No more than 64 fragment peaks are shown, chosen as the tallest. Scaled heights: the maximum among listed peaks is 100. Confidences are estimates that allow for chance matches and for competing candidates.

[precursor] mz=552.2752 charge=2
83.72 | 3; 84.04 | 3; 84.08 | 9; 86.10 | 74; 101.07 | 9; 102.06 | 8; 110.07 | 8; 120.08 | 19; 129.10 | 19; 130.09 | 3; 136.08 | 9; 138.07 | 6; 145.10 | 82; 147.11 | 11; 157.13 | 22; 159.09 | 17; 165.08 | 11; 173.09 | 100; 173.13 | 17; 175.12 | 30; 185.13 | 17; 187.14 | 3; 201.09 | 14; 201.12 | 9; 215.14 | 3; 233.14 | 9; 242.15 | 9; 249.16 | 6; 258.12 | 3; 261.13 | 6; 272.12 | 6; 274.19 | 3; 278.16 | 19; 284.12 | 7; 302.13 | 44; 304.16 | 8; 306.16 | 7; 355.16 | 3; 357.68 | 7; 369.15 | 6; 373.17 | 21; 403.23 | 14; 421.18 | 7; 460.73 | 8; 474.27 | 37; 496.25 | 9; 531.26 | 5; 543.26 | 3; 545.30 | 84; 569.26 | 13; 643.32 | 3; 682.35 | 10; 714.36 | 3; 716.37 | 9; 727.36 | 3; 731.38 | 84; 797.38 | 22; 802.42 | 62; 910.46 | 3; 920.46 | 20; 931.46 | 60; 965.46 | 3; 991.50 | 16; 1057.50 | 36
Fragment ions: 84.04 imm. E-18 | 102.06 imm. E | 145.10 a(2) | 159.09 imm. W | 173.09 b(2) | 175.12 y(1) | 201.09 internal AE | 242.15 internal AAV | 258.12 internal AW | 272.12 internal AEA | 284.12 b(3)-18 | 302.13 b(3) | 304.16 y(2) | 355.16 b(4)-18 | 357.68 y(6)-17(2+) | 373.17 b(4) | 403.23 y(3) | 474.27 y(4) | 545.30 y(5) | 714.36 y(6)-17 | 731.38 y(6) | 802.42 y(7) | 931.46 y(8)
Candidate: TAEAWAAVER - very high, 99%
Chemical formula: C48H74N14O16
Mass error: -4.4 ppm
Intensity explained: 60%
Order taken from the database: T1-A2

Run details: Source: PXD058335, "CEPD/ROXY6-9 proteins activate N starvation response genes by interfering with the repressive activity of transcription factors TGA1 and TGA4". Species: Arabidopsis thaliana. Roots labeled with 150 µM biotin for 1 h; streptavidin bead enrichment of biotinylated proteins, SDS-PAGE in-gel trypsin digest, C18 StageTip cleanup; nanoLC-MS/MS on Q Exactive HF, DDA top10 HCD. Sample conditions: strain: Col-0; material: root; treatment: biotin 150 µM, 1 h; extract: streptavidin pull-down of biotinylated proteins. The digestion used trypsin. Source instrument: Q Exactive HF. These are deconvoluted peaks, so an ion of higher charge, the precursor included, can appear at its 1+ m/z.